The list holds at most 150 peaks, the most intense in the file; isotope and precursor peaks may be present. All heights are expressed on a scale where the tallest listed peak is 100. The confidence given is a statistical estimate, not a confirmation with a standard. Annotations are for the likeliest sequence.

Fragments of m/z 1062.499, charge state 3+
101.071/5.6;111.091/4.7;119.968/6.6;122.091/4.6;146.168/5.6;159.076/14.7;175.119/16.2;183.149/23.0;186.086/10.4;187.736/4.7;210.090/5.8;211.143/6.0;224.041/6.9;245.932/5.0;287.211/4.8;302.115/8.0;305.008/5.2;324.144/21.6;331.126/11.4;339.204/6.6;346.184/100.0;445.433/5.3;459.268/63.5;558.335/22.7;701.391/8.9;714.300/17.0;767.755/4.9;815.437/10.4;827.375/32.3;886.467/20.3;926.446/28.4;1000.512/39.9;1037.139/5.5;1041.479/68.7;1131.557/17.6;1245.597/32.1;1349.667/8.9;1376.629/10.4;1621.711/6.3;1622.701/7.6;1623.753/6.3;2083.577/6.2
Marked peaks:
175.119 → y1+ +R
346.184 → y3+ +GN
459.268 → y4+ +I
558.335 → y5+ +V
701.391 → y6+ +E(me)
815.437 → y7+ +N
886.467 → y8+ +A
1000.512 → y9+ +N
1131.557 → y10+ +M
1245.597 → y11+ +N
1376.629 → y12+ +M
1621.711 → y15+ +GTS
324.144 → b2+ +WH
714.300 → b5+ +DQF
827.375 → b6+ +I
926.446 → b7+ +V
1041.479 → b8+ +D
159.076 → int GT
183.149 → int PI-CO
186.086 → int QG
211.143 → int PI
339.204 → int PIQ
101.071 → imm. Q
1622.701 → y15+ 13C
Proposed sequence: WHDQFIVDPIQGGAGTSMNMNANE(me)VIGNR (prob. 90%)
Calculated mass: 3184.4819 Da
Explained intensity: 84%
Backbone bonds with an ion: 17 of 28
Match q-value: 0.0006
Organism: Bacillus subtilis
Neutral mass: 3184.475 Da

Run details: The sample was obtained from Bacillus subtilis subsp. subtilis str. 168. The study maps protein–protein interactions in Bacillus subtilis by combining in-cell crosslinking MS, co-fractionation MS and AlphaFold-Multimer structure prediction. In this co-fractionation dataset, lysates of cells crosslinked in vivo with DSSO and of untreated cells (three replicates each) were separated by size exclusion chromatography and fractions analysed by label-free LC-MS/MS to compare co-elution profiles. Sample details: strain: 168. enzyme=trypsin. MS instrument: Q Exactive.